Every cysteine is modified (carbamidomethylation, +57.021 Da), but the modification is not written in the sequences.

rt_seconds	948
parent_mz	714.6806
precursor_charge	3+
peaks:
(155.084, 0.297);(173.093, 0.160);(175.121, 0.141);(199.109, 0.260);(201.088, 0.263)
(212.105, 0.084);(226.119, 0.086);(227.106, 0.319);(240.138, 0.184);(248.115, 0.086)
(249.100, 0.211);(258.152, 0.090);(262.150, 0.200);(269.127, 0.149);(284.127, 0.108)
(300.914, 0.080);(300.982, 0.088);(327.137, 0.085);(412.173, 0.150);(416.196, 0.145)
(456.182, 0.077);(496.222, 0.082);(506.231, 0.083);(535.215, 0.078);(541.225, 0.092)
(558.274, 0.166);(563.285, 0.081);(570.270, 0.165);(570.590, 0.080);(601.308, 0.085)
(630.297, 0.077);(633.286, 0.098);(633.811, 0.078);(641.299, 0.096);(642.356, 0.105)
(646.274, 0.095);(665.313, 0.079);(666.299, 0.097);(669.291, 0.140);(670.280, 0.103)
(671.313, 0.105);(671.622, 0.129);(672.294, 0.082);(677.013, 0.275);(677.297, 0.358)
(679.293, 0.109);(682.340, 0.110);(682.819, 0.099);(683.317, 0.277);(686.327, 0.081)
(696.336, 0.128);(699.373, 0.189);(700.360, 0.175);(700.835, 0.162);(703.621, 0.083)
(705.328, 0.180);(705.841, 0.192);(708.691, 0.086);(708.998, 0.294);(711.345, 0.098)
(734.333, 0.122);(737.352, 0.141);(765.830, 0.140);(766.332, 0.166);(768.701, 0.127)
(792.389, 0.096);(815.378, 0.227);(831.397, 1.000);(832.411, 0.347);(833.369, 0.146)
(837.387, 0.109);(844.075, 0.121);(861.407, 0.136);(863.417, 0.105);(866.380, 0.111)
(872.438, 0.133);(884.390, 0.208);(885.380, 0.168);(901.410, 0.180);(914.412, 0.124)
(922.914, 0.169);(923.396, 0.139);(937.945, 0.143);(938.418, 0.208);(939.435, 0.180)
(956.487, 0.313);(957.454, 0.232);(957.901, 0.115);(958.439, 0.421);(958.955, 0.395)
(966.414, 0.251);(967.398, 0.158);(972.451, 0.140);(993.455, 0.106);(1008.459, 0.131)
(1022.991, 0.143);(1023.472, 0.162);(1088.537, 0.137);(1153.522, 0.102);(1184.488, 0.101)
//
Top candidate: PEGQEQSQVAEKPVEDESR
Certainty: near certain, 99%
Explained intensity: 29%
Bonds covered: 12 of 18
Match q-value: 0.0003
Organism: Bos taurus
Measured neutral mass: 2141.020 Da
Order taken from the database: Q4-E5, S7-Q8, V9-A10, E11-K12, V14-E15, D16-E17
What each peak is: y1 175.121 | a2 199.109 | b2 227.106 | y2 262.150 | b3 284.127 | y7++ 416.196 | y4 506.231 | b5 541.225 | a6 641.299 | b6 669.291 | b13-NH3++ 696.336 | precursor-NH3+++ 708.998 | y6 734.333 | y13++ 737.352 | y14-H2O++ 792.389 | y7 831.397 | b8-H2O 866.380 | b8 884.390 | y17++ 958.439 | b9-NH3 966.414 | y18++ 1022.991 | y9 1088.537

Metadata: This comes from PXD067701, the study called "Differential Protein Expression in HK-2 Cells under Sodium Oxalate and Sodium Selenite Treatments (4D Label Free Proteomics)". Origin (species): Homo sapiens. Conditions of this sample: strain: HK-2; material: cells; treatment: sodium oxalate. Peptides were generated by digestion with trypsin. The mass spectrometer used was Q Exactive, with HCD as the fragmentation method.